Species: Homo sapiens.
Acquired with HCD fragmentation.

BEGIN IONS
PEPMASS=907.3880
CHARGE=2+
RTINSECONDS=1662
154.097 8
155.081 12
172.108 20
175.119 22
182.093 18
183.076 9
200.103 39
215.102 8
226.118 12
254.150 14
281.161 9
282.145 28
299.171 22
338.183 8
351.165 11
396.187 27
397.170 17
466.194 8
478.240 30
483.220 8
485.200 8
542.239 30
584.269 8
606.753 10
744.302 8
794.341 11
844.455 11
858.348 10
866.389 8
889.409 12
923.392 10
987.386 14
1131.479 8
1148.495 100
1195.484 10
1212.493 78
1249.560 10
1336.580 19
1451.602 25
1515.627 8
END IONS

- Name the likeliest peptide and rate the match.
  1. QAVDSTPQENSDGM[Oxidation]YR (99%)

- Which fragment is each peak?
  175.119 [y1 +R] | 338.183 [y2 +Y] | 542.239 [y4 +GM[Oxidation]] | 744.302 [y6 +SD] | 858.348 [y7 +N] | 987.386 [y8 +E] | 1212.493 [y10 +PQ] | 606.753 [y10^2+] | 1515.627 [y13 +DST] | 200.103 [b2 +QA] | 299.171 [b3 +V] | 478.240 [y4-CH4SO] | 794.341 [y7-CH4SO] | 923.392 [y8-CH4SO] | 485.200 [y8-H2O^2+] | 1148.495 [y10-CH4SO] | 1195.484 [y10-NH3] | 1336.580 [y12-CH4SO] | 1451.602 [y13-CH4SO] | 182.093 [b2-H2O] | 183.076 [b2-NH3] | 281.161 [b3-H2O] | 282.145 [b3-NH3] | 396.187 [b4-H2O] | 397.170 [b4-NH3] | 483.220 [b5-H2O] | 584.269 [b6-H2O] | 172.108 [a2] | 215.102 [int(VD)] | 226.118 [int(PQ)]

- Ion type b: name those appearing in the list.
  b2 and b3.

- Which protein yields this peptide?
  Coagulation factor XIII A chain (F13A1, P00488), residues 394 to 409.

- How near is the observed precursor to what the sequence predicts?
  The error is +1.6 ppm, given a calculated m/z of 907.3865.